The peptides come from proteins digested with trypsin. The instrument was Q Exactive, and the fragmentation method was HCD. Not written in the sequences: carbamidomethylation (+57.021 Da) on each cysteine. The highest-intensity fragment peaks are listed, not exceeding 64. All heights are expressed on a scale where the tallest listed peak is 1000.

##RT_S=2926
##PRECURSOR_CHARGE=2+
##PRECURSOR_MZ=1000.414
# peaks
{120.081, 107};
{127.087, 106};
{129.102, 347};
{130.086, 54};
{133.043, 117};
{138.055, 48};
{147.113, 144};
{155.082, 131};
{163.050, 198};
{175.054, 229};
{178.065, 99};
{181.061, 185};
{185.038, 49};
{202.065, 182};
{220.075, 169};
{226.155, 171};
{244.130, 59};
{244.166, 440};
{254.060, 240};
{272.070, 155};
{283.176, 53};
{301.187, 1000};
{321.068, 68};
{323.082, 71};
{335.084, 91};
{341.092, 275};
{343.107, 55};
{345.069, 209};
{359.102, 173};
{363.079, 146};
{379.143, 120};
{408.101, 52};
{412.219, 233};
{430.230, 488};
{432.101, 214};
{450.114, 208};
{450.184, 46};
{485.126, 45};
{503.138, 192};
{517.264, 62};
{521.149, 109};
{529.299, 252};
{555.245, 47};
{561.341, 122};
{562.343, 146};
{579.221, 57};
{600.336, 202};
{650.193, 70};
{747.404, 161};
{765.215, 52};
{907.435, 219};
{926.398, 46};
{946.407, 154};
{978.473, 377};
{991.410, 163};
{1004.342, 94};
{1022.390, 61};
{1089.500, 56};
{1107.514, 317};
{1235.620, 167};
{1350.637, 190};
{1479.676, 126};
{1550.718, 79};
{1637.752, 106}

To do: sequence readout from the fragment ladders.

For the precursor at m/z 1000.414 in charge state 2+, the neutral mass is 1998.813 Da.

y ions in order from the C-terminus, measured from water plus a proton (19.018):
y1 147.113: +128.095 = K
y2 244.166: +97.053 = P
y3 301.187: +57.021 = G
y4 430.230: +129.043 = E
y5 529.299: +99.069 = V
y6 600.336: +71.037 = A
y7 747.404: +147.068 = F
y8 907.435: +160.031 = C(+57.02)
y9 978.473: +71.038 = A
y10 1107.514: +129.041 = E
y11 1235.620: +128.106 = K
y12 1350.637: +115.017 = D
y13 1479.676: +129.039 = E
y14 1550.718: +71.042 = A
y15 1637.752: +87.034 = S
MH+ exceeds the last y ion by 362.07, corresponding to residues not identified by this step

We read the b series from the N-terminus, starting from a proton (1.007):
b(n) 363.079: +362.072 = residues not identified by this step
b(n) 450.114: +87.035 = S
b(n) 521.149: +71.035 = A
b(n) 650.193: +129.044 = E
b(n) 765.215: +115.022 = D

Reading, N- to C-terminus: [362.072 Da]SAEDKEACFAVEGPK (unresolved stretches are given as masses).

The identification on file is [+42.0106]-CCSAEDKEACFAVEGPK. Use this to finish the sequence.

Gap 362.072 -> [+42.0106]-C[+57.0215]C[+57.0215] (362.072)
Calculated mass 1998.812 Da; observed 1998.813 Da.

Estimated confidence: 90%
Peak labels: 147.113 y1; 244.166 y2; 301.187 y3; 430.230 y4; 529.299 y5; 600.336 y6; 747.404 y7; 907.435 y8; 978.473 y9; 1107.514 y10; 1235.620 y11; 1350.637 y12; 1479.676 y13; 1550.718 y14; 1637.752 y15; 363.079 b2; 450.114 b3; 521.149 b4; 650.193 b5; 765.215 b6; 129.102 y1-H2O; 130.086 y1-NH3; 226.155 y2-H2O; 283.176 y3-H2O; 412.219 y4-H2O; 1089.500 y10-H2O; 345.069 b2-H2O; 432.101 b3-H2O; 503.138 b4-H2O; 1004.342 b8-H2O; 175.054 a1; 335.084 a2; 991.410 precursor-H2O 2+; 127.087 int GP-CO; 155.082 int GP; 244.130 int DK; 379.143 int ACF; 450.184 int ACFA; 120.081 immonium F; 133.043 immonium C(cam)